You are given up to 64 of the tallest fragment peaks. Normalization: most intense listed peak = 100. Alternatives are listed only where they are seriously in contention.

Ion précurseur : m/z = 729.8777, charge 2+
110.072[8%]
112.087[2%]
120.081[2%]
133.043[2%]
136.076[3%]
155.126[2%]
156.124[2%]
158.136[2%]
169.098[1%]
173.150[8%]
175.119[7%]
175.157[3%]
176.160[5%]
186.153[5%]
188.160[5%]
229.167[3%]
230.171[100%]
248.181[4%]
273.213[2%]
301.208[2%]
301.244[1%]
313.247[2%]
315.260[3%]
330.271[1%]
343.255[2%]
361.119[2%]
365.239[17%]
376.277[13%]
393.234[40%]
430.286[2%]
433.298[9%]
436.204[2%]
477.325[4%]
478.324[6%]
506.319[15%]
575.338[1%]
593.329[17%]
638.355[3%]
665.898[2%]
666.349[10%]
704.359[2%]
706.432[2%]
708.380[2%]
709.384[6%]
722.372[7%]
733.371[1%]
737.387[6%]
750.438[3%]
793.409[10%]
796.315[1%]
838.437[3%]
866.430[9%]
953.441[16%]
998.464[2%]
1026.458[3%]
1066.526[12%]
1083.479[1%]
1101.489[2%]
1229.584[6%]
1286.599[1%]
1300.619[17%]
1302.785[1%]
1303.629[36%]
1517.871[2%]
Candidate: [+229.1629]-YIC[+57.0215]AEC[+57.0215]GK[+229.1629], 85%; [+229.1629]-YLC[+57.0215]AEC[+57.0215]GK[+229.1629], 15%
Modifications: a TMT 6/10/11-plex tag on the N-terminus, carbamidomethylation on C3, carbamidomethylation on C6 and a TMT 6/10/11-plex tag on K8 | Mass error: -0.3 ppm | Neutral mass: 1457.741 Da
Peak identities for the leading candidate: intact tag 230.17; b1 393.23; y3 593.33; a1 365.24; y6 953.44; b2 506.32; y1 376.28; y7 1066.53; y5 793.41; b3 666.35; y2 433.30; b5 866.43; y4 722.37; b4 737.39; a2 478.32; a5 838.44; imm. Y 136.08; b6 1026.46; a3 638.36; int. C[+57.0215]AE 361.12; imm. C(cam) 133.04; a6 998.46; y4-H2O 704.36; b7 1083.48

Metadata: The sample is from Homo sapiens. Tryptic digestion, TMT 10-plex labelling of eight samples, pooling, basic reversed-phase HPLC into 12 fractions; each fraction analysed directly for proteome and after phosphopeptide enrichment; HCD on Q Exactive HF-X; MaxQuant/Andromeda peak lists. The peptides result from digestion with trypsin. The instrument was Q Exactive HF-X. Where isotope peaks gave a fragment's charge, it was converted to its singly charged m/z.